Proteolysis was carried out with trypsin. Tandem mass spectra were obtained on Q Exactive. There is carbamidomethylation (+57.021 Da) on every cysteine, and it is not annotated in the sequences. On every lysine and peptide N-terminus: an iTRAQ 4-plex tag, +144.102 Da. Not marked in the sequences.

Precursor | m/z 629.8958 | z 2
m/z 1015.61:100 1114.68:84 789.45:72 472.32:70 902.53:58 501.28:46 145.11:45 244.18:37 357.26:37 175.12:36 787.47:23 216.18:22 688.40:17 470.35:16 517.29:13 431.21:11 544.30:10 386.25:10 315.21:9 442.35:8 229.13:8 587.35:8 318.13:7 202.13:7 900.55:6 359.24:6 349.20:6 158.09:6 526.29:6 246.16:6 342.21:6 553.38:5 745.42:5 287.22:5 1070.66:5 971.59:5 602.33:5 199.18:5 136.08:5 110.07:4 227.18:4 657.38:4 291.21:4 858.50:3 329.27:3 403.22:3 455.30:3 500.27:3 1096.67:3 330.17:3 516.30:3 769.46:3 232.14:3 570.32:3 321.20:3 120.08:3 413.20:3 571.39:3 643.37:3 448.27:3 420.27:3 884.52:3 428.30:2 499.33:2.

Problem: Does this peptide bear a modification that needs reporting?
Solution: Nope.

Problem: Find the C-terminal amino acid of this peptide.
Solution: That is arginine (R).

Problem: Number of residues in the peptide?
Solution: Length: 10 residues.

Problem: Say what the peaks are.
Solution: y1 +R at 175.12 | y2 +A at 246.16 | y3 +L at 359.24 | y4 +L at 472.32 | y5 +D at 587.35 | y6 +T at 688.40 | y7 +T at 789.45 | y8 +I at 902.53 | y9 +L at 1015.61 | b1 +V at 244.18 | b2 +L at 357.26 | b3 +I at 470.35 | b4 +T at 571.39 | b6 +TD at 787.47 | b7 +L at 900.55 | y1-NH3 at 158.09 | y2-NH3 at 229.13 | y3-NH3 at 342.21 | y4-NH3 at 455.30 | y5-NH3 at 570.32 | y8-H2O at 884.52 | b4-H2O at 553.38 | b6-H2O at 769.46 | a1 at 216.18 | a2 at 329.27 | a3 at 442.35 | LI-CO internal at 199.18 | LI internal at 227.18 | TTD internal at 318.13 | TDL internal at 330.17 | ITTD internal at 431.21 | tag ion at 145.11

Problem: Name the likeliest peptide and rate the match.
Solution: VLITTDLLAR (confidence 99%)